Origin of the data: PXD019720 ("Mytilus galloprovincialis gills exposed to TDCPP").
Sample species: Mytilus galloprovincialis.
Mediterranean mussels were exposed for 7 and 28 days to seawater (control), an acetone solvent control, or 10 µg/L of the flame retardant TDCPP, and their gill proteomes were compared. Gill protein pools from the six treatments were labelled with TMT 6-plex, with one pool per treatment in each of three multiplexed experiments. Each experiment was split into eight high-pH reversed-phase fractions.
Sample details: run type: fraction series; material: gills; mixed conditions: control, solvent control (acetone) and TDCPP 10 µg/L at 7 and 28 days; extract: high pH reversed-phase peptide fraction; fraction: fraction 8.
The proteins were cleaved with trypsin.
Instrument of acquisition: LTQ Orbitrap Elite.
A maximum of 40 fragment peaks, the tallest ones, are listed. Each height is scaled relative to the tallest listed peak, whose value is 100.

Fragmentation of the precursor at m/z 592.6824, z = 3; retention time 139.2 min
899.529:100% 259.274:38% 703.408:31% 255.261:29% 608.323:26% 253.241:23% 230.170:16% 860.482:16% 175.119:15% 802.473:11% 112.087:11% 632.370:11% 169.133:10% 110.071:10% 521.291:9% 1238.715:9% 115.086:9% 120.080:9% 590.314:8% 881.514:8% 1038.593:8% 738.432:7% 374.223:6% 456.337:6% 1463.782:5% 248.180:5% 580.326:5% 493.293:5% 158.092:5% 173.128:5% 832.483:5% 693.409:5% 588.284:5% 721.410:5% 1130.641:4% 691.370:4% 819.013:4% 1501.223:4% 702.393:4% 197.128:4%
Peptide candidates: {"(+229.16)-SGFSLRPVAGLLSSR": "secure, 99%"}
Modified residues: a TMT 6/10/11-plex tag on the N-terminus | Calculated monoisotopic mass: 1775.0257 Da | Matched intensity: 65% | Cleavages seen: 9 of 14 | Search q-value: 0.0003 | Protein: phenylalanine 4-monooxygenase (MGAL_10B034355, A0A8B6G0G5) | Location: 210-224 | Species: Mytilus galloprovincialis | Precursor neutral mass: 1775.025 Da
Peak identities: 112.087 -> Imm-R-NH3, 120.080 -> Imm-F, 158.092 -> y1-NH3, 169.133 -> int PV-CO, 175.119 -> y1, 197.128 -> int PV, 230.170 -> cleaved tag, 374.223 -> b2, 493.293 -> a3, 521.291 -> b3, 580.326 -> a4, 590.314 -> b4-H2O, 608.323 -> b4, 632.370 -> y6, 693.409 -> a5, 703.408 -> y7, 721.410 -> b5, 802.473 -> y8, 860.482 -> b6-NH3, 881.514 -> y9-H2O, 899.529 -> y9, 1238.715 -> y12-NH3